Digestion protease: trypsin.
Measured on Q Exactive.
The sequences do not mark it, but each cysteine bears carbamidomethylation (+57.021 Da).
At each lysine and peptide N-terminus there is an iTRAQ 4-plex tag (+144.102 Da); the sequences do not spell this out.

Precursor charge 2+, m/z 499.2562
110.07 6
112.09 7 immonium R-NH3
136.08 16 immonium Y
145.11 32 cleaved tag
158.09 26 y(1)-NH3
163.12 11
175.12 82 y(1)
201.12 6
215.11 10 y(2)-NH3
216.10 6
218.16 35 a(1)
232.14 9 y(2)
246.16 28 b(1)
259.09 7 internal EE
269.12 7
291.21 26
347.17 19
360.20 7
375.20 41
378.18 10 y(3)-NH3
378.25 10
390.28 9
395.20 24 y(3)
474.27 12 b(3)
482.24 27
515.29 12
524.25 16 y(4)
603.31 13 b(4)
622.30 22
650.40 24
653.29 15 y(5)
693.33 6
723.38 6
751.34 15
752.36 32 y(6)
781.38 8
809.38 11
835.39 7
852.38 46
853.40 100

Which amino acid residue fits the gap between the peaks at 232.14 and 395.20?
A residue mass of 163.06, that of tyrosine (Y), matches the observed gap of 163.06.

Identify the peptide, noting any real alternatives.
TVEEYGR
Assignment confidence: almost certain, 99%

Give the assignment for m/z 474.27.
m/z 474.27, ion b(3), the first 3 residues (TVE), charge 1+.

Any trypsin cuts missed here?
Count: 0.